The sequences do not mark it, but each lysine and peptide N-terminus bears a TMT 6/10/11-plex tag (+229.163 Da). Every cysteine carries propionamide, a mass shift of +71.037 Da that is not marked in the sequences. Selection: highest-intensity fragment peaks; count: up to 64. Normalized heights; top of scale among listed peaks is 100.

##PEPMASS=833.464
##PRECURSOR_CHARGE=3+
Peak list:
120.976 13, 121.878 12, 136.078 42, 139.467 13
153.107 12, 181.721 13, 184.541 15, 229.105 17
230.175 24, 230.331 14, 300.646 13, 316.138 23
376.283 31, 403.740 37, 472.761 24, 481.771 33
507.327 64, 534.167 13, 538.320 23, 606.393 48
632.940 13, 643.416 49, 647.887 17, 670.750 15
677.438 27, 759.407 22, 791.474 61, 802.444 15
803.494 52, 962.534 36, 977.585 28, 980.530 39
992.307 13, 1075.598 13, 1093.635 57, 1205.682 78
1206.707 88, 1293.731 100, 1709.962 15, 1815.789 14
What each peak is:
376.283: y1
507.327: y2
606.393: y3
677.438: y4
791.474: y5
977.585: y7
1205.682: y9
643.416: b4
980.530: b7
1093.635: b8
1206.707: b9
1293.731: b10
962.534: b7-H2O
1075.598: b8-H2O
229.105: int PM
316.138: int SPM
136.078: immonium Y
230.175: cleaved tag
Call: VVSQYSSLLSPMSVNAVMK, probable, 90%
Mods: only the fixed ones
Chemical formula: C105[13C]8H190N24[15N]2O32S2
Share of listed intensity explained: 67%
Cleavages seen: 11 of 18
Protein: T-complex protein 1 subunit delta (Cct4, P80315)
Location: 175-193
Taxon: Mus musculus
Measured neutral mass: 2497.370 Da
Order not fixed by the main ion series: V1-Q4, Y5-S7, P11-M12, S13-V14

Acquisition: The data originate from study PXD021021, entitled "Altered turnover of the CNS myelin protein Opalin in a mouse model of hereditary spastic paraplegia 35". The sample was sourced from Mus musculus. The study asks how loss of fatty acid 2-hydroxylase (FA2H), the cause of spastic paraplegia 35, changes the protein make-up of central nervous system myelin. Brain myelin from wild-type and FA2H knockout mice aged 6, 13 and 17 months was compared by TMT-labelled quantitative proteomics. Sample conditions: material: brain myelin; mixed conditions: wild type and FA2H knockout at 6, 13 and 17 months. The proteins were cleaved with trypsin. Spectra from LTQ Orbitrap Velos. Fragment peaks have been charge-reduced to 1+ wherever their charge could be determined.